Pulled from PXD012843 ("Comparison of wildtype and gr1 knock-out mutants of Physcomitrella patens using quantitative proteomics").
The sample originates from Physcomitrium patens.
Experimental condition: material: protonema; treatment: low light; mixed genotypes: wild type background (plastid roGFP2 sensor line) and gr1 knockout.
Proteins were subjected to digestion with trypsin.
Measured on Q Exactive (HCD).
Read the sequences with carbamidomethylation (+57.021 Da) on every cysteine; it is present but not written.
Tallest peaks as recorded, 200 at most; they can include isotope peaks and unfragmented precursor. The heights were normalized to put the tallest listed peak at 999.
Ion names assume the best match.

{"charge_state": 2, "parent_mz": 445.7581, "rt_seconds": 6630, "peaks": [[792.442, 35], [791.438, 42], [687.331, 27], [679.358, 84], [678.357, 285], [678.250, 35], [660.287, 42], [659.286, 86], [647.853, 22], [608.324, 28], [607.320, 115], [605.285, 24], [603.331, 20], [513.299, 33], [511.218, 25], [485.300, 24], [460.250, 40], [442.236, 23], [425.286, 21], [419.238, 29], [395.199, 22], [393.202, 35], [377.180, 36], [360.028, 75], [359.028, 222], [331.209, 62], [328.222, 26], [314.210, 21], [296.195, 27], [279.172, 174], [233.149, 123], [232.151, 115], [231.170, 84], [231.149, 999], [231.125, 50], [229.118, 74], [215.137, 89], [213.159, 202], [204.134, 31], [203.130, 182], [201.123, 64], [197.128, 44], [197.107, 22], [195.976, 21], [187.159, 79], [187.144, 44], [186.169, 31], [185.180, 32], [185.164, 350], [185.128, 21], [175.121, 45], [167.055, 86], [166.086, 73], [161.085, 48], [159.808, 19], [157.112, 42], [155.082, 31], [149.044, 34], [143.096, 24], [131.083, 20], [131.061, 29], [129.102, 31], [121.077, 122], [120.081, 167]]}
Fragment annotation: y1 at 175.121; y3 at 331.209; y4 at 460.250; y5 at 607.320; y6 at 678.357; y7 at 791.438; b2 at 213.159; y4-H2O at 442.236; a2 at 185.164; imm(F) at 120.081; a2+i at 186.169; y5+i at 608.324; y6+i at 679.358; y7+i at 792.442
Leading candidate: VLAFEVGR (confidence 0.99)
Mods: none; Molecular formula: C41H67N11O11; Error: -0.6 ppm; Explained intensity: 29%; Bonds covered: 6 of 7; Protein match: enoyl-[acyl-carrier-protein] reductase (NADH) (LOC112292915, A0A2K1JCT5); Protein positions: 291-298; Taxon: Physcomitrium patens; Neutral mass: 889.502 Da